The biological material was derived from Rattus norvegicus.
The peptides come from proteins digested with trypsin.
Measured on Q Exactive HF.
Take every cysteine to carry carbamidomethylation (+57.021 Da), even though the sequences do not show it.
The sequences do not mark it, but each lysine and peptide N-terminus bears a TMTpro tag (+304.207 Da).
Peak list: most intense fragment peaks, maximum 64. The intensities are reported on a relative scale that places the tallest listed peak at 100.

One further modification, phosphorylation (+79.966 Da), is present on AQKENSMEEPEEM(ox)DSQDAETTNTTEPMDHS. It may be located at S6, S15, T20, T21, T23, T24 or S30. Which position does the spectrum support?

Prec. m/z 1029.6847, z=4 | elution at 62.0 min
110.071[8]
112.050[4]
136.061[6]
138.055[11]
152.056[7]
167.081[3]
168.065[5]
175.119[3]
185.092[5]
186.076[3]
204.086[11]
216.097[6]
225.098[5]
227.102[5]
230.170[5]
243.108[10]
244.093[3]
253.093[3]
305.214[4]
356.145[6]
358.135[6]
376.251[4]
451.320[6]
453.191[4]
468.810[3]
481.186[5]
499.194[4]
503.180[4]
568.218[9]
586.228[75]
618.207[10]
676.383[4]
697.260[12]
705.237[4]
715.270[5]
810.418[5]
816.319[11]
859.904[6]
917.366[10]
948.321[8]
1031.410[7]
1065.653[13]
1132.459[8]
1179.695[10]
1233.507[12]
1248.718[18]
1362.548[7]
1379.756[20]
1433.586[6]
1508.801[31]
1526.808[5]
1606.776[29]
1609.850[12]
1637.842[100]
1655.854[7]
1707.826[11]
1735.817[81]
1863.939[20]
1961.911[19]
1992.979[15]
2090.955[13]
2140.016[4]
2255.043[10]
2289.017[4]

The peptide is AQKENS(ph)MEEPEEM(ox)DSQDAETTNTTEPMDHS; the site is S6. Placement on S6 fits b8+ at 1606.776, b9+ at 1735.817 and b11+ at 1961.911; placement on S15 does not. Ion evidence (b8+ at 1606.776, b9+ at 1735.817 and b11+ at 1961.911) fits S6, not T20. The observation of b8+ at 1606.776, b9+ at 1735.817 and b11+ at 1961.911 is consistent with S6 and inconsistent with T21.

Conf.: 99%
Peaks accounted for:
mz,ion
110.071,imm(H)
216.097,int(SQ)
225.098,y2-H2O+
227.102,int(EP)
243.108,y2+
244.093,int(EN)
253.093,int(DH)
305.214,tag ion
356.145,int(EEP)
358.135,y3+
376.251,b1+
468.810,b3++
481.186,int(PMDH)
503.180,int(PEEM(ox))
568.218,y5-H2O+
586.228,y5+
618.207,int(PEEM(ox)D)
697.260,y6-H2O+
705.237,int(PEEM(ox)DS)
715.270,y6+
816.319,y7+
859.904,b9-NH3++
917.366,y8+
1031.410,y9+
1065.653,b4+
1132.459,y10+
1179.695,b5+
1233.507,y11+
1248.718,b6-H3PO4+
1362.548,y12+
1379.756,b7-H3PO4+
1433.586,y13+
1508.801,b8-H3PO4+
1606.776,b8+
1637.842,b9-H3PO4+
1707.826,a9+
1735.817,b9+
1863.939,b11-H3PO4+
1961.911,b11+
1992.979,b12-H3PO4+
2090.955,b12+
2140.016,b13-H3PO4+
2255.043,b14-H3PO4+
2289.017,b14-CH4SO+